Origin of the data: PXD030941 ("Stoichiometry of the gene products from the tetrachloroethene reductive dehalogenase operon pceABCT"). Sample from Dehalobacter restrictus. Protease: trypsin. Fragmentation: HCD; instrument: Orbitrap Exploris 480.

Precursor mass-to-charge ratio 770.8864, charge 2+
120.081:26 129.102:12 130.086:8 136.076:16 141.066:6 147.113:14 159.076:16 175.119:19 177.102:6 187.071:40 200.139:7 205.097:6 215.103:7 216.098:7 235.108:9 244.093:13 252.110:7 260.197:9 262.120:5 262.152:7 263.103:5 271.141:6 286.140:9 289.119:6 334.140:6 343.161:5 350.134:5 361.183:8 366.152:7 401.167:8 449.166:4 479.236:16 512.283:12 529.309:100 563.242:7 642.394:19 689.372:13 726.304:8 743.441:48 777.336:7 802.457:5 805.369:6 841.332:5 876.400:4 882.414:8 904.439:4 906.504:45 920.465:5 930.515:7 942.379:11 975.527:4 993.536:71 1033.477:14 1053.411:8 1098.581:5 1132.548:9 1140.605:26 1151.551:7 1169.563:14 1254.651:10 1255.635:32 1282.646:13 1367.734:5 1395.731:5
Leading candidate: GEVDFSYTIPGISR
Assignment confidence: 0.99
Formula: C69H105N17O23
Mass error: +0.9 ppm
Share of listed intensity explained: 61%
Cleavages seen: 10 of 13
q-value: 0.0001
Protein: PilT/PilU family type 4a pilus ATPase (GQ588_06160, A0A857DG41)
Position in protein: 70-83
Taxon: Dehalobacter restrictus
Order not fixed by the main ion series: G1-E2, P10-I12
Fragment assignments:
120.081 26 immonium F
129.102 12 none
130.086 8 none
136.076 16 immonium Y
141.066 6 none
147.113 14 none
159.076 16 a2
175.119 19 y1
177.102 6 none
187.071 40 b2
200.139 7 none
205.097 6 none
215.103 7 VD internal
216.098 7 none
235.108 9 FS internal
244.093 13 none
252.110 7 none
260.197 9 none
262.120 5 none
262.152 7 y2
263.103 5 DF internal
271.141 6 none
286.140 9 b3
289.119 6 none
334.140 6 none
343.161 5 none
350.134 5 DFS internal
361.183 8 none
366.152 7 none
401.167 8 b4
449.166 4 none
479.236 16 none
512.283 12 y5-NH3
529.309 100 y5
563.242 7 none
642.394 19 y6
689.372 13 none
726.304 8 none
743.441 48 y7
777.336 7 none
802.457 5 none
805.369 6 none
841.332 5 none
876.400 4 none
882.414 8 none
904.439 4 none
906.504 45 y8
920.465 5 none
930.515 7 none
942.379 11 none
975.527 4 y9-H2O
993.536 71 y9
1033.477 14 none
1053.411 8 none
1098.581 5 none
1132.548 9 none
1140.605 26 y10
1151.551 7 none
1169.563 14 none
1254.651 10 none
1255.635 32 y11
1282.646 13 none
1367.734 5 none
1395.731 5 none